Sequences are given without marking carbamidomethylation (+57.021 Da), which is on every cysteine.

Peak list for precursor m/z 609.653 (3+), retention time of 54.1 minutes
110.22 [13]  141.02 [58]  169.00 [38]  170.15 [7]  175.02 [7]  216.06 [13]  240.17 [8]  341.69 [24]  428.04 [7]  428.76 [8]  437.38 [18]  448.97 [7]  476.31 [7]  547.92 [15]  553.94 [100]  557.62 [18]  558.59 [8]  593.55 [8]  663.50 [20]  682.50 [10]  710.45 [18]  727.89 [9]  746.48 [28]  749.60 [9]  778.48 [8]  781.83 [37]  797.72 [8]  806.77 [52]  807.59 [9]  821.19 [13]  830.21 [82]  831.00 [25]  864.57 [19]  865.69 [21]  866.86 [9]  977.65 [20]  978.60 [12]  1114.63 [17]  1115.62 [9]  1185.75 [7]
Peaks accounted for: 175.02 y1 +R, 476.31 y4 +TLS, 749.60 y7 +ATT, 864.57 y8 +D, 977.65 y9 +L, 1114.63 y10 +H, 1185.75 y11 +A, 593.55 y11^2, 710.45 y13^2 +SF, 781.83 y15^2 +AA, 830.21 y16^2 +P, 553.94 y16^3, 865.69 y17^2 +A, 169.00 b2 +PA, 821.19 y16-H2O^2, 141.02 a2, 110.22 imm H, 978.60 y9 iso1, 1115.62 y10 iso1
Proposed peptides:
* PAPAASFAHLDATTTLSR (confidence 0.99)
Elemental formula: C80H127N23O26 | Intensity explained: 62% | Species: Methylorubrum extorquens | Measured neutral mass: 1825.937 Da | Stretches of unproven order: S6-F7, A12-T14, T15-S17

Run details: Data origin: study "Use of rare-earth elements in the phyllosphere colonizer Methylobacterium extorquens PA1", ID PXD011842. This one is from Methylorubrum extorquens PA1. Experimental condition: strain: PA1; material: bacterial cells. Protease: trypsin. Spectra were acquired by HCD fragmentation; the instrument was Orbitrap Fusion. Fragment tolerance: 0.5 m/z.